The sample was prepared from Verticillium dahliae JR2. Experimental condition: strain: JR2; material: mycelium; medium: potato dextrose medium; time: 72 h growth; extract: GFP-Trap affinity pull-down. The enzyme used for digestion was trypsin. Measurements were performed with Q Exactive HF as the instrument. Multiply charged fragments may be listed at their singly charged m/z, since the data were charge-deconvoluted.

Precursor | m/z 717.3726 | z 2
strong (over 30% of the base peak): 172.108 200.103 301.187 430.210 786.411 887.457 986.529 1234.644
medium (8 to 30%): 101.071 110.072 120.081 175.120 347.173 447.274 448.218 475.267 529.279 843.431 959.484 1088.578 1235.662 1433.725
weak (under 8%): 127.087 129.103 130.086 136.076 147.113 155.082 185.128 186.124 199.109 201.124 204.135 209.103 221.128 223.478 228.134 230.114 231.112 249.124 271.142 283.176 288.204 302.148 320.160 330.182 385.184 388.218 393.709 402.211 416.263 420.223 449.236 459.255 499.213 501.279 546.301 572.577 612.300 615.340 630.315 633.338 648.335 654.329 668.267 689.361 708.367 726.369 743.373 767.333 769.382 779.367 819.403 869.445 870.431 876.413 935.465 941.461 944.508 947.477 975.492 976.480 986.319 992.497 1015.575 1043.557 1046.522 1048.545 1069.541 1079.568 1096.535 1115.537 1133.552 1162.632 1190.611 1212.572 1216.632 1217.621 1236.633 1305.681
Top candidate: [Gln->pyro-Glu]-QLIHASADGVASPGK (confident, 99%)
PTMs: cyclisation to pyroglutamate on the N-terminus; Calculated monoisotopic mass: 1432.7310 Da; Share of listed intensity explained: 23%; Bonds covered: 11 of 14; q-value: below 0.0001
Annotation: imm(Q) 101.071, imm(H) 110.072, y1-H2O 129.103, y1-NH3 130.086, y1 147.113, y2-H2O 186.124, y2 204.135, y3-H2O 283.176, y3 301.187, y4 388.218, a4 447.274, y5 459.255, b4 475.267, b5-NH3 529.279, b5 546.301, y7 615.340, b6 633.338, prec-H2O++ 708.367, b8 819.403, y10-H2O 870.431, b9 876.413, y11-H2O 941.461, y11 959.484, b10 975.492, b11 1046.522, y12 1096.535, b12-H2O 1115.537, b12 1133.552, y14-NH3 1305.681